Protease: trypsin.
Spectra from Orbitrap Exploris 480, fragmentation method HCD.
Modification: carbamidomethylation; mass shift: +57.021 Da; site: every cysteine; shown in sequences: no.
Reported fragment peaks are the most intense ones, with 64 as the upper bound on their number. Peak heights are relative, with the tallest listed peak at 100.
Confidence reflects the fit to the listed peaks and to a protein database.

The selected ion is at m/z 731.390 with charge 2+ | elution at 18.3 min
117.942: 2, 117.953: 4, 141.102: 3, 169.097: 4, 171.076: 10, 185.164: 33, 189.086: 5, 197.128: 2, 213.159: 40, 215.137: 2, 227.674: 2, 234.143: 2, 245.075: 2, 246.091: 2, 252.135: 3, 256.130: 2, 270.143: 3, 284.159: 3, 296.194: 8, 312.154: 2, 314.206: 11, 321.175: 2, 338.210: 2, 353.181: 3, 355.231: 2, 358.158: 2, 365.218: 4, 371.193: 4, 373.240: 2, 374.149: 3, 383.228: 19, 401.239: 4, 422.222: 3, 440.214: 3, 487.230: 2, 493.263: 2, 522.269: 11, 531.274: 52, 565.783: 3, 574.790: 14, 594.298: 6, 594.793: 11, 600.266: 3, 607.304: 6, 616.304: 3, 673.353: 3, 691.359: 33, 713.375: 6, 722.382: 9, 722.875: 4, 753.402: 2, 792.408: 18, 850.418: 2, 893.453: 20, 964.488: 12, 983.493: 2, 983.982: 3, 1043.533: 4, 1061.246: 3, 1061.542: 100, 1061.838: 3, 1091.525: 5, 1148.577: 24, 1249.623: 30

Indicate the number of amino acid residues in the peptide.
Peptide length = 15 residues.

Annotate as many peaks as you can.
internal PA-CO 141.102; internal PA 169.097; internal TS-H2O 171.076; a2 185.164; internal TS 189.086; internal LT-H2O 197.128; b2 213.159; internal LT 215.137; y2 234.143; internal PAT-H2O 252.135; internal PAT 270.143; b3-H2O 296.194; b3 314.206; y3 321.175; internal PATT 371.193; a4 373.240; b4-H2O 383.228; b4 401.239; y4 422.222; y5 493.263; y11-H2O++ 522.269; y11++ 531.274; y12-H2O++ 565.783; y12++ 574.790; y13-H2O++ 616.304; y7-H2O 673.353; y7 691.359; prec-H2O++ 722.382; prec-NH3++ 722.875; y8 792.408; y9 893.453; y10 964.488; y11-H2O 1043.533; y11 1061.542; y12 1148.577; y13 1249.623

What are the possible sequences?
VLTSPATTPTATSSK, probability 99%

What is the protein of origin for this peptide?
Mucin-5B (MUC5B, Q9HC84), residues 4281 to 4295.

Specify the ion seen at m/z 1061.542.
The annotation at m/z 1061.542 is y11, which stands for the last 11 residues (PATTPTATSSK), charge 1+.

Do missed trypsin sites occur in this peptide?
No.

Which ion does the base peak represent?
m/z 1061.542 = y11; the last 11 residues (PATTPTATSSK), charge 1+.